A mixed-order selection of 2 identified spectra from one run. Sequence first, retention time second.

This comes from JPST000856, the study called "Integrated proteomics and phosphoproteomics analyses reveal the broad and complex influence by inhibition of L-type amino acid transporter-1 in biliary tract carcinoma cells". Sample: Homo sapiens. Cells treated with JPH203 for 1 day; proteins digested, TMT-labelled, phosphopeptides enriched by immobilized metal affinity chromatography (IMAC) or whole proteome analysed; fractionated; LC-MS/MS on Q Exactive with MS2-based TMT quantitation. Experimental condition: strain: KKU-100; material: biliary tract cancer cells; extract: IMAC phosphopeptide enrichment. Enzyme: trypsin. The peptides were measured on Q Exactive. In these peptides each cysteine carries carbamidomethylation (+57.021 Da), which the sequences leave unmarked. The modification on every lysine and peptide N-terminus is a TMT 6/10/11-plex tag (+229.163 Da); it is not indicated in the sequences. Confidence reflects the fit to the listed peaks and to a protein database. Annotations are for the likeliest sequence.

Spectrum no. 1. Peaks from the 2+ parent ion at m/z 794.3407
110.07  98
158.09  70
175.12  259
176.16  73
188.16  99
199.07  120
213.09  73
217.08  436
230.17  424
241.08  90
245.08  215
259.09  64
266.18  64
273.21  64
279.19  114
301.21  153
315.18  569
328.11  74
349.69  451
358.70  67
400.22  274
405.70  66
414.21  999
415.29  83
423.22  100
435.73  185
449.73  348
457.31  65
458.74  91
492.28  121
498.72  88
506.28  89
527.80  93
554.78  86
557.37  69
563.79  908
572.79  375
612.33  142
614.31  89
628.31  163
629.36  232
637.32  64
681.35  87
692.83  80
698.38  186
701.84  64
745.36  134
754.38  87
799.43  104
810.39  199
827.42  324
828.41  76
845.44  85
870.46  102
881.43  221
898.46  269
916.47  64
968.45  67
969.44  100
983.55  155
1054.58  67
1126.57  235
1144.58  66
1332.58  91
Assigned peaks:
ion	m/z
b1	301.21
b2	457.31
b4	629.36
b7^2	498.72
y2-18	217.08
b4-17	612.33
b5-98	698.38
b6-98	827.42
b6-98^2	414.21
b7-98	898.46
b7-98^2	449.73
b8-98^2	506.28
b9-98	1126.57
b9-98^2	563.79
b10-98^2	628.31
b11-98^2	692.83
a1	273.21
precursor-98^2	745.36
int(EE-18)	241.08
int(DE)	245.08
int(EE)	259.09
whole tag	230.17
Hits:
1) ARGDS[Phospho]EALDEES | 0.85
2) ARGDSEALDEES[Phospho] | 0.15
Positional isomers that this scan does not fully resolve.
RT: 42.0 min

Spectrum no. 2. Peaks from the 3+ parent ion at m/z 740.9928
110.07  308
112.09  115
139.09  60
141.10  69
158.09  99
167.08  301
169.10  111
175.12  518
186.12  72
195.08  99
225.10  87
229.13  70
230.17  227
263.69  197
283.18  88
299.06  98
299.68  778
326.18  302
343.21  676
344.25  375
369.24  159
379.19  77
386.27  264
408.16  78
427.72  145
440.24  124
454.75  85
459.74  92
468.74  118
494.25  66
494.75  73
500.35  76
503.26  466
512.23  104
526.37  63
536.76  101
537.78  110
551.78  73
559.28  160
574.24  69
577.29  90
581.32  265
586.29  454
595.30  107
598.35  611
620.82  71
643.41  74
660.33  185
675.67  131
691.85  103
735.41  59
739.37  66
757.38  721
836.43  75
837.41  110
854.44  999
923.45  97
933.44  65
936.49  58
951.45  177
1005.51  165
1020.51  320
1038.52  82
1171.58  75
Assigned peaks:
ion	m/z
y1	175.12
y3	343.21
y5	559.28
y6	660.33
y7	757.38
y7^2	379.19
y8	854.44
y8^2	427.72
b1	386.27
b3	598.35
b3^2	299.68
b4	735.41
b6^2	440.24
b7	936.49
b7^2	468.74
y1-17	158.09
y2-17	229.13
y3-17	326.18
y7-18	739.37
y8-18	836.43
y8-17	837.41
y9-98	923.45
y10-98	1020.51
b3-17	581.32
b7-18^2	459.74
b8-98	1005.51
b8-98^2	503.26
b9-98^2	551.78
int(PA-28)	141.10
int(PA)	169.10
int(HS)	225.10
int(PPTSE)	512.23
imm H	110.07
imm R-17	112.09
whole tag	230.17
Hits:
1) RPDHSGGS[Phospho]PS[Phospho]PPTSEPAR | 0.99
RT: 33.2 min